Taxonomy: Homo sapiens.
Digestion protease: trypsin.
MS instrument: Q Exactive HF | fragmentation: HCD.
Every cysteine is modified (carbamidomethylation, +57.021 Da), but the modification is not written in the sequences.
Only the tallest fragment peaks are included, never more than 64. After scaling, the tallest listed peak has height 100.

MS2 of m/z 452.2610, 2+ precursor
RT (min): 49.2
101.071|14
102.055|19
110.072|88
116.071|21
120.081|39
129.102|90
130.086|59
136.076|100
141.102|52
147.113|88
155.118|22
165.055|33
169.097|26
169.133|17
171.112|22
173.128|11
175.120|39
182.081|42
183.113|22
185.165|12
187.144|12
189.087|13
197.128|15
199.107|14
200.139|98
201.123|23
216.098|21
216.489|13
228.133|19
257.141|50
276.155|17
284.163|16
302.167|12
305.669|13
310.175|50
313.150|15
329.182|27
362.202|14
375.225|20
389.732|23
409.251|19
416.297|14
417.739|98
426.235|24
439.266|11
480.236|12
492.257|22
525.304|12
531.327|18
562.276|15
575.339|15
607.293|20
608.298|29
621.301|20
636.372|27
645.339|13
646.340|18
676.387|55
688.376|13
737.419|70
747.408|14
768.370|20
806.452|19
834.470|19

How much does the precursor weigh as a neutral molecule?
Mass (neutral) 902.507 Da, computed as (m/z − 1.00728) × 2.

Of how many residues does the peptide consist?
A total of 8 residues.

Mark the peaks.
147.113 = y1+; 276.155 = y2+; 375.225 = y3+; 575.339 = y5+; 676.387 = y6+; 228.133 = b2+; 329.182 = b3+; 129.102 = y1-H2O+; 130.086 = y1-NH3+; 200.139 = a2+; 102.055 = immonium E

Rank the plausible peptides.
NITTVVEK
How sure: 0.99